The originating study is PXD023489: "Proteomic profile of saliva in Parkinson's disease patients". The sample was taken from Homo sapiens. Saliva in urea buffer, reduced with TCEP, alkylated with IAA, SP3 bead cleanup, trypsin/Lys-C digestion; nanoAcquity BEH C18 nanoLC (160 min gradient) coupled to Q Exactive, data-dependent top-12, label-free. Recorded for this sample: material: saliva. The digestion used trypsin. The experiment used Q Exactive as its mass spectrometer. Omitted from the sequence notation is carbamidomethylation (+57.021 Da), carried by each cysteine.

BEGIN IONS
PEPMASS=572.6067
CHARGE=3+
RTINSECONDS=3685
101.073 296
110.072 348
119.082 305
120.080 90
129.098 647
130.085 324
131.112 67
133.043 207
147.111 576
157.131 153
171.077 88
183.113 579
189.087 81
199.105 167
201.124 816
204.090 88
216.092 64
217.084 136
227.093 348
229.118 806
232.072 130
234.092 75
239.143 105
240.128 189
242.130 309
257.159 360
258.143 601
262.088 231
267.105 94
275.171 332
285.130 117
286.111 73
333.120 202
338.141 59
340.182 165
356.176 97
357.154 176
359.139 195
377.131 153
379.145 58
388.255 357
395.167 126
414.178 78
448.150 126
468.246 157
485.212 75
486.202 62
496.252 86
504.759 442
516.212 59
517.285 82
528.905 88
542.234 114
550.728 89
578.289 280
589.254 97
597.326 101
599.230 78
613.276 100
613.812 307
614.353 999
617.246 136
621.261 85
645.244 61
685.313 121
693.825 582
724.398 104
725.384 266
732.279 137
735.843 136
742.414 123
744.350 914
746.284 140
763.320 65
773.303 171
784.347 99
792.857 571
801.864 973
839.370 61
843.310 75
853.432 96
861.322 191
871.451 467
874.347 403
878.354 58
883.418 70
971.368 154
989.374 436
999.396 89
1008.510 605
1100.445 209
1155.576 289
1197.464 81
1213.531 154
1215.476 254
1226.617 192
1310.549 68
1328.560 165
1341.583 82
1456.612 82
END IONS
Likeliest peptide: LDTCAFHEQPELQK (0.99)
PTMs: only the fixed ones
Formula: C74H114N20O25S
Theoretical neutral mass: 1714.7985 Da
Mass error: -0.1 ppm
Matched intensity: 59%
Cleavages seen: 12 of 13
Measured neutral mass: 1714.798 Da
Cleavage: one end was not made by the enzyme
Identified fragments: 110.072 = Imm-H, 120.080 = Imm-F, 130.085 = y1-NH3, 133.043 = Imm-C(cam), 147.111 = y1, 201.124 = a2, 229.118 = b2, 257.159 = y2-H2O, 258.143 = y2-NH3, 275.171 = y2, 333.120 = int(TCA), 379.145 = int(CAF), 388.255 = y3, 395.167 = int(HEQ), 414.178 = b7-H2O++, 448.150 = int(DTCA), 468.246 = int(QPEL), 485.212 = int(AFHE), 504.759 = y8++, 542.234 = int(FHEQ), 578.289 = y9++, 597.326 = y5-NH3, 613.812 = y10++, 614.353 = y5, 685.313 = y11-NH3++, 693.825 = y11++, 724.398 = y6-H2O, 725.384 = y6-NH3, 735.843 = y12-NH3++, 742.414 = y6, 744.350 = y12++, 792.857 = y13-H2O++, 801.864 = y13++, 871.451 = y7, 1008.510 = y8, 1155.576 = y9, 1226.617 = y10, 1310.549 = b11-H2O, 1328.560 = b11